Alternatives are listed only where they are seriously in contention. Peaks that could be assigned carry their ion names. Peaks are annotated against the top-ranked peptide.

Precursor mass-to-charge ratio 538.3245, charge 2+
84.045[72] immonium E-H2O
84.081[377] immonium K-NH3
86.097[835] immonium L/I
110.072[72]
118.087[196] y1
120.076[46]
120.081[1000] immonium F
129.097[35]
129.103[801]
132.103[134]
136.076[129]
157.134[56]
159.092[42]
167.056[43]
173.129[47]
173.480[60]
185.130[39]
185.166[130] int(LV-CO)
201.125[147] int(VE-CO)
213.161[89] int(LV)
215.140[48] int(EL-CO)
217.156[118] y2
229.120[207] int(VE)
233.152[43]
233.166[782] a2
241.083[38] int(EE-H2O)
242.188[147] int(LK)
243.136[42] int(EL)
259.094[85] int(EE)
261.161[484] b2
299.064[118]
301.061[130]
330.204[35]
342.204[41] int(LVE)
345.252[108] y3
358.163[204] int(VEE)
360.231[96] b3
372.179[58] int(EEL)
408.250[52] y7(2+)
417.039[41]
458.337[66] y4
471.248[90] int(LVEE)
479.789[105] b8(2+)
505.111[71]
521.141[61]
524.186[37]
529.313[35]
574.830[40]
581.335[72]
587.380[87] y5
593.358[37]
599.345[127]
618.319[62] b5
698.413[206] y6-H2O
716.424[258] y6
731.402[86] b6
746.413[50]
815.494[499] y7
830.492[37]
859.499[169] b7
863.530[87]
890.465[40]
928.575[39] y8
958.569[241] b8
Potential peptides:
* FLVEELKVV, 99%
Modifications: none | Precursor error: +1.8 ppm | Matched intensity: 74% | Cleavages seen: 8 of 8 | Organism: Homo sapiens | Residues whose order the peaks leave open: none

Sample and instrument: This sample is of Homo sapiens origin. Conditions of this sample: run type: fraction series; strain: SK-N-MC expressing HLA-A*02:01; material: cells; health: Ewing sarcoma; treatment: interferon gamma; dose: 100 IU/mL; time: 24 h; extract: HLA class I peptides (bb7.2 immunoprecipitation); fraction: 9. Prep note: protease digestion skipped. These are HCD spectra acquired on Orbitrap Fusion.